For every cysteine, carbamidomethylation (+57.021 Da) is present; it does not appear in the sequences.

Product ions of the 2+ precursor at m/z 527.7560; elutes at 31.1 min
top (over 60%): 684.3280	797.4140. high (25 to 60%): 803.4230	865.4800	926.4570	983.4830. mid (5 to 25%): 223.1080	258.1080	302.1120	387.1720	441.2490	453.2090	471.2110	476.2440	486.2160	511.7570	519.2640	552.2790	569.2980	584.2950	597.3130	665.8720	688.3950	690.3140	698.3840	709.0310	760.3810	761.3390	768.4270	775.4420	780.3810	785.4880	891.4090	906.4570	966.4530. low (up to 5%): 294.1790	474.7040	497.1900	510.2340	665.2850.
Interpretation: AGELDQFFK
How sure: very high
Modified residues: none | Molecular formula: C49H71N11O15 | Calculated monoisotopic mass: 1053.5131 Da | Mass error: -14.8 ppm | Cleavages seen: 7 of 8 | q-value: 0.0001 | From protein: NodB homology domain-containing protein (PDIGIT_LOCUS4463, A0A9W4U9B0) | Position in protein: 99-107 | Stretches of unproven order: F8-K9
Annotation: y2 at 294.1790, y3 at 441.2490, y4 at 569.2980, y5 at 684.3280, y6 at 797.4140, y7 at 926.4570, y8 at 983.4830, b3 at 258.1080, b5 at 486.2160, b7 at 761.3390, y4-NH3 at 552.2790, y6-NH3 at 780.3810, y8-NH3 at 966.4530

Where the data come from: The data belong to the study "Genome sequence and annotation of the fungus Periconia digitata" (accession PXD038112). Derived from Periconia digitata. Sample details: strain: Y3 (CNCM I-4278); material: mycelium. Protease: trypsin. The instrument was timsTOF Pro.